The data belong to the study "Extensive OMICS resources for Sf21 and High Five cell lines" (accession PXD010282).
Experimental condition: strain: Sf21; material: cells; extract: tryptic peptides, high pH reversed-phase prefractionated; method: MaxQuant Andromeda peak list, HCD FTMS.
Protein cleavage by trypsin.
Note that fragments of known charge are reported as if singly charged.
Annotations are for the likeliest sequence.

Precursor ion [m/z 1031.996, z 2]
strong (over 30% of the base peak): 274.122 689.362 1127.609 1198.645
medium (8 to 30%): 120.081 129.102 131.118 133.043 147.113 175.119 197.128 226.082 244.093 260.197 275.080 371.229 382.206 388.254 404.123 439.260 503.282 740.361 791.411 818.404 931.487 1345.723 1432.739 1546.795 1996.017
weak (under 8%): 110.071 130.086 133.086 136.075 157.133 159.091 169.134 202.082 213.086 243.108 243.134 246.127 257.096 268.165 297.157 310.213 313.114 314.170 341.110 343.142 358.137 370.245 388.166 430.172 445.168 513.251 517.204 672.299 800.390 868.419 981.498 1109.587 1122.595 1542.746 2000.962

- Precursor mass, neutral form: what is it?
  2061.977 Da, which is the difference m/z − 1.00728 multiplied by 2.

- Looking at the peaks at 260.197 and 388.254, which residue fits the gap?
  The observed gap, 128.057, agrees with the residue mass of glutamine (Q), 128.059.

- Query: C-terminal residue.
  K = lysine.

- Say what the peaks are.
  120.081 immonium F | 129.102 y(1)-H2O | 130.086 y(1)-NH3 | 133.043 immonium C(cam) | 147.113 y(1) | 159.091 immonium W | 169.134 PV-CO internal | 197.128 PV internal | 202.082 NS internal | 226.082 NE-H2O internal | 243.134 LE internal | 244.093 NE internal | 246.127 a(2) | 260.197 y(2) | 268.165 APV internal | 274.122 b(2) | 275.080 C[Carbamidomethyl]N internal | 310.213 PVL internal | 358.137 NEN internal | 370.245 y(3)-H2O | 371.229 y(3)-NH3 | 388.166 b(3) | 388.254 y(3) | 404.123 C[Carbamidomethyl]NE internal | 430.172 WDQ internal | 445.168 NENS internal | 503.282 y(4) | 517.204 b(4) | 689.362 y(5) | 740.361 PVLEWD internal | 800.390 y(6)-H2O | 818.404 y(6) | 931.487 y(7) | 1127.609 y(9) | 1198.645 y(10) | 1345.723 y(11) | 1432.739 y(12) | 1546.795 y(13)

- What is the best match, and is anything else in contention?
  LC[Carbamidomethyl]NENSFAPVLEWDQLK
Probability correct: 0.99
Next best: none close

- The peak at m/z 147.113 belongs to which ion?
  m/z 147.113 = y(1); the last residue (K), charge 1+.

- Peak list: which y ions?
  y1, y2, y3, y4, y5, y6, y7, y9, y10, y11, y12 and y13.